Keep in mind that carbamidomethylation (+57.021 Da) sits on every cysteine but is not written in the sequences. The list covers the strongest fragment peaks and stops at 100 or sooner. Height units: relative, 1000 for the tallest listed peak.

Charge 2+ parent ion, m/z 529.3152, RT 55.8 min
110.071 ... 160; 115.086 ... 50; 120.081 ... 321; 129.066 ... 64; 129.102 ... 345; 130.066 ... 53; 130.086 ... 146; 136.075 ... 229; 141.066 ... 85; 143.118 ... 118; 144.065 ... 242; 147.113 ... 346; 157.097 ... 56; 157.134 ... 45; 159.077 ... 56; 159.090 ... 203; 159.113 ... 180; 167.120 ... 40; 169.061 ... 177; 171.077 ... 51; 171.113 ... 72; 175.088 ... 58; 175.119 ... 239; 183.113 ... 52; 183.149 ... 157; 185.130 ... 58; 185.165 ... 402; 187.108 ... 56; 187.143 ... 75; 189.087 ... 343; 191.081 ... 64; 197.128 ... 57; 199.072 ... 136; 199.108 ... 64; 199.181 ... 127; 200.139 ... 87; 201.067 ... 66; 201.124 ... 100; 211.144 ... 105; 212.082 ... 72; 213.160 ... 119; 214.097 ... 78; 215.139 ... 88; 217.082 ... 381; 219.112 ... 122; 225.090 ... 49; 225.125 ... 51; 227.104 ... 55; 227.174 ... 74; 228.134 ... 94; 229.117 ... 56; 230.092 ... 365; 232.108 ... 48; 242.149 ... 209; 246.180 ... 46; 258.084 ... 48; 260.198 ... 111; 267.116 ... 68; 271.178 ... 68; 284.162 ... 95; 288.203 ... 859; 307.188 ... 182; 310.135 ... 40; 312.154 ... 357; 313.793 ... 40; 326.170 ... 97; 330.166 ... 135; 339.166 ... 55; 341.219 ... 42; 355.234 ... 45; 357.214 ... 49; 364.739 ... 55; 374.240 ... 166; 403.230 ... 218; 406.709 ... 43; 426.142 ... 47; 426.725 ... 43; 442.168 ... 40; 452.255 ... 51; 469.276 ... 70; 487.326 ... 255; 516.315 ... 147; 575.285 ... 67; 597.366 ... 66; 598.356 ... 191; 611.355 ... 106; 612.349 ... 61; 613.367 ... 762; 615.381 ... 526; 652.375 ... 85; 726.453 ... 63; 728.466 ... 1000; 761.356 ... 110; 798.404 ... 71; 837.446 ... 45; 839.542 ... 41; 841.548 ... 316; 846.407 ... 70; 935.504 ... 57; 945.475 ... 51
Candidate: DTILQLNLK
Confidence in the match: 99%
Other possibilities: nothing close
PTMs: none | Elemental formula: C47H84N12O15 | Precursor mass error: -1.9 ppm | Share of listed intensity explained: 35%
Ions assigned:
y1 147.113
y2 260.198
y3 374.240
y4 487.326
y5 615.381
y6 728.466
y6 2+ 364.739
y7 841.548
b2 217.082
b3 330.166
y1-H2O 129.102
y1-NH3 130.086
y3-NH3 357.214
y5-NH3 598.356
b2-H2O 199.072
b3-H2O 312.154
a2 189.087
internal-LNL 341.219
internal-ILQ 355.234
internal-LQLN 469.276

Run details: Organisms in this study: Homo sapiens and Mus musculus. The study asks what sacsin, the protein lost in the neurodegenerative ataxia ARSACS, does in neurons. Endogenous sacsin was immunoprecipitated from SH-SY5Y cells differentiated into neurons, with SACS knockout cells as the negative control, to find its interactors. Label-free proteomics compared cerebella of 5-month-old Sacs knockout and wild-type mice (3 each, each injected twice). The sample: strain: C57BL/6; material: cerebellum; genotype: wild type; extract: whole tissue lysate (8 M urea); method: Orbitrap Exploris 480. The sample was digested using trypsin. How were the ions fragmented? By HCD.